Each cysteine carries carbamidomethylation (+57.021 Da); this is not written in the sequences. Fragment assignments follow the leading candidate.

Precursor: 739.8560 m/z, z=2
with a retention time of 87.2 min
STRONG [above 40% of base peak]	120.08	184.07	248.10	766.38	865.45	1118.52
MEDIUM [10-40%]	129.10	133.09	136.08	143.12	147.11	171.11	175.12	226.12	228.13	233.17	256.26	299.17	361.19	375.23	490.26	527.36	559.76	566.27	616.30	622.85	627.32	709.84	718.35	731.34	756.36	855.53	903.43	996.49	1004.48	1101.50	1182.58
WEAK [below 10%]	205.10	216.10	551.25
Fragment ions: Imm-F at 120.08, y1 at 175.12, internal NT at 216.10, internal LN at 228.13, b2 at 248.10, b3 at 361.19, y3 at 375.23, y4 at 490.26, y9-NH3++ at 551.25, y9++ at 559.76, y10++ at 616.30, y5 at 627.32, precursor-NH3++ at 731.34, y6 at 756.36, y7 at 903.43, y8 at 1004.48, y9-NH3 at 1101.50, y9 at 1118.52
Sequence: [+43.0058]-GFLNTFEHDSIR (prob. 0.80)
Observed mass: 1477.697 Da

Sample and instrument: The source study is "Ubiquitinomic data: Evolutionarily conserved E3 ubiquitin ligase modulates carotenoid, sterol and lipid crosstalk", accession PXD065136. organism=Phaffia rhodozyma. Conditions of this sample: strain: CBS 6938; genotype: wild type; material: cells; time: 12 h culture; extract: K-ε-GG ubiquitin remnant peptide enrichment. The digestion used trypsin. How were the spectra acquired? On Q Exactive HF-X, using HCD.